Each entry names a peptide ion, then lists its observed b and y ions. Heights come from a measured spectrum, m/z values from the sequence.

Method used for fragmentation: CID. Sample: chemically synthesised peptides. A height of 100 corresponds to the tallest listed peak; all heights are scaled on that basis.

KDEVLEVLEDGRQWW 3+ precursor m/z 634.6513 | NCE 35
#1 187.090:1 b3²⁺
#2 205.097:9 y1
#3 244.129:1 b2
#4 293.166:1 b5²⁺
#5 338.172:1 y4²⁺
#6 357.687:1 b6²⁺
#7 366.682:1 y5²⁺
#8 373.172:1 b3
#9 391.176:6 y2
#10 407.221:6 b7²⁺
#11 424.196:11 y6²⁺
#12 463.763:12 b8²⁺
#13 472.240:3 b4
#14 488.717:15 y7²⁺
#15 519.235:5 y3
#16 528.285:19 b9²⁺
#17 545.259:12 y8²⁺
#18 585.324:5 b5
#19 585.798:5 b10²⁺
#20 594.793:3 y9²⁺
#21 614.309:7 b11²⁺
#22 659.315:2 y10²⁺
#23 675.336:5 y4
#24 692.359:9 b12²⁺
#25 714.367:9 b6
#26 715.857:5 y11²⁺
#27 732.358:1 y5
#28 756.389:26 b13²⁺
#29 765.391:1 y12²⁺
#30 813.435:26 b7
#31 847.385:27 y6
#32 849.428:100 b14²⁺
#33 887.426:3 y14²⁺
#34 926.519:14 b8
#35 976.427:20 y7
#36 1055.562:5 b9
#37 1089.511:2 y8
#38 1170.589:1 b10
#39 1188.580:1 y9
#40 1227.610:1 b11
#41 1383.711:1 b12
#42 1511.770:1 b13

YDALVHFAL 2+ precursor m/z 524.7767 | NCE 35
#1 203.139:4 y2
#2 244.137:1 y4²⁺
#3 279.098:63 b2
#4 350.135:50 b3
#5 350.177:50 b6²⁺
#6 350.207:50 y3
#7 350.213:50 y6²⁺
#8 385.732:2 y7²⁺
#9 423.711:3 b7²⁺
#10 443.245:1 y8²⁺
#11 459.229:82 b8²⁺
#12 463.219:28 b4
#13 487.266:54 y4
#14 562.287:20 b5
#15 586.335:69 y5
#16 699.346:49 b6
#17 699.419:49 y6
#18 770.456:100 y7
#19 846.414:11 b7
#20 885.483:9 y8
#21 917.452:65 b8

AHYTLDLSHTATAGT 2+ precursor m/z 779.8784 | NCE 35
#1 248.124:1 y3
#2 349.172:3 y4
#3 372.167:11 b3
#4 373.177:1 y8²⁺
#5 420.209:1 y5
#6 451.224:1 b8²⁺
#7 473.214:4 b4
#8 487.233:1 y10²⁺
#9 519.754:1 b9²⁺
#10 521.257:2 y6
#11 543.775:1 y11²⁺
#12 570.278:5 b10²⁺
#13 586.298:7 b5
#14 594.299:1 y12²⁺
#15 605.796:11 b11²⁺
#16 656.320:32 b12²⁺
#17 658.315:7 y7
#18 675.830:1 y13²⁺
#19 691.839:46 b13²⁺
#20 701.325:15 b6
#21 720.349:100 b14²⁺
#22 744.360:5 y14²⁺
#23 745.348:11 y8
#24 814.409:12 b7
#25 858.432:9 y9
#26 901.441:7 b8
#27 973.458:14 y10
#28 1038.500:6 b9
#29 1086.543:7 y11
#30 1139.548:5 b10
#31 1187.590:14 y12
#32 1210.585:18 b11
#33 1311.633:7 b12
#34 1350.654:22 y13
#35 1382.670:3 b13
#36 1439.691:1 b14